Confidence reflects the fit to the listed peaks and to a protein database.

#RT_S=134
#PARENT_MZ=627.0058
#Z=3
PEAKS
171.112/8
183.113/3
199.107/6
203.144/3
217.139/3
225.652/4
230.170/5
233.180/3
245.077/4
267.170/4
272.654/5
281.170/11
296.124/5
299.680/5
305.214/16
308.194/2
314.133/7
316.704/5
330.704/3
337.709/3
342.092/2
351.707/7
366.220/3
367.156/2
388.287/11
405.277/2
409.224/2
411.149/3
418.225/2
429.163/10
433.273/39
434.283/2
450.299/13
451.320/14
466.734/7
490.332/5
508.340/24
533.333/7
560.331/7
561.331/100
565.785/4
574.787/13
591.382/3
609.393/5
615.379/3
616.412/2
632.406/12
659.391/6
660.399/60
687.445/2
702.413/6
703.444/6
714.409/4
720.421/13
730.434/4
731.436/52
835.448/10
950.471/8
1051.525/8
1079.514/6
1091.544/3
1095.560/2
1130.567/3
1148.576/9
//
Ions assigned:
171.112 internal VA
199.107 internal PT
296.124 internal PTD-18
305.214 whole tag
314.133 internal PTD
342.092 internal DDE[Dehydrated]
351.707 y4-18^2
405.277 a1
409.224 y5-18^2
418.225 y5^2
429.163 internal PTDD
433.273 b1
451.320 y1
466.734 y6-18^2
490.332 y2-18
508.340 y2
533.333 a2
561.331 b2
565.785 y8-18^2
574.787 y8^2
591.382 y3-18
609.393 y3
632.406 a3
660.399 b3
702.413 y4-18
703.444 a4
714.409 b4-17
720.421 y4
731.436 b4
835.448 y5
950.471 y6
1051.525 y7
1130.567 y8-18
1148.576 y8
Interpretation: [TMTpro]-QQVAPTDDE[Dehydrated]TGK[TMTpro]
Confidence: favoured, 75%
Also possible: [TMTpro]-QQVAPTDDET[Dehydrated]GK[TMTpro] - outside chance, 15%; other - outside chance, 10%
Same sequence; the site is what is uncertain.
Organism: Homo sapiens; Precursor neutral mass: 1877.996 Da

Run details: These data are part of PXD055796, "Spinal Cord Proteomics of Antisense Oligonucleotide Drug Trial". The origin of the sample is Homo sapiens. Sample details: run type: fraction series; material: spinal cord tissue; extract: high-pH reversed-phase peptide fraction; fraction: 49. For digestion, trypsin was used. For these measurements the instrument was Orbitrap Astral and fragmentation was done by HCD.